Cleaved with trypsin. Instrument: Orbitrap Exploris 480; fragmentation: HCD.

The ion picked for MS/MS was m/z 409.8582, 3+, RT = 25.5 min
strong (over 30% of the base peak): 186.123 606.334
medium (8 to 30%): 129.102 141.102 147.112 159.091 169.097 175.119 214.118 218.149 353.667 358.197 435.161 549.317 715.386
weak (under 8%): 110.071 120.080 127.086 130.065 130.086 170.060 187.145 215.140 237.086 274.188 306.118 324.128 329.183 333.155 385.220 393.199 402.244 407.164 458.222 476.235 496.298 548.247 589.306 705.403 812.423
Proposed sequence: EGHELWEEAK, probability 0.90
PTMs: none; Formula: C54H78N14O19; Calculated mass: 1226.5568 Da; Intensity explained: 22%; Bonds covered: 4 of 9; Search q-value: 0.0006
Assignments:
110.071 → H immonium
129.102 → y1-H2O
130.086 → y1-NH3
147.112 → y1
159.091 → W immonium
218.149 → y2
306.118 → b3-H2O
324.128 → b3
329.183 → y3-H2O
435.161 → b4-H2O
458.222 → y4-H2O
476.235 → y4
548.247 → b5-H2O